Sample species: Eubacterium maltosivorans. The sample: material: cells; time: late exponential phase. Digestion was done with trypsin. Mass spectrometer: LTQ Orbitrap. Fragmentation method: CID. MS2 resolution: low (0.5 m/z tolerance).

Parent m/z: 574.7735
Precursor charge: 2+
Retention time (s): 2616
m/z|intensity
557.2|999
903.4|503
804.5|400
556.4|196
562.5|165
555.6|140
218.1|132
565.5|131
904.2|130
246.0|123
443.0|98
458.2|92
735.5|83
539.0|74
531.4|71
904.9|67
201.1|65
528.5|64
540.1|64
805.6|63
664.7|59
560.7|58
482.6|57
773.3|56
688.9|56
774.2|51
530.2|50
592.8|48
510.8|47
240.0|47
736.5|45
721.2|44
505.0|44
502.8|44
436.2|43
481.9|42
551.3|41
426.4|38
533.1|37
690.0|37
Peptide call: AC(+71.04)VDAGWVEK
Confidence in the match: 99%
Precursor error: -0.7 ppm | Source protein: Electron transfer flavoprotein subunit alpha/FixB family protein (CPZ25_015220, A0A4P9CCM2) | Stretches of unproven order: A1-C2, D4-K10
Assignments: 218.1 (a2) | 246.0 (b2) | 565.5 (parent-H2O(2+)) | 804.5 (y7) | 805.6 (y7 13C) | 903.4 (y8) | 904.2 (y8 13C)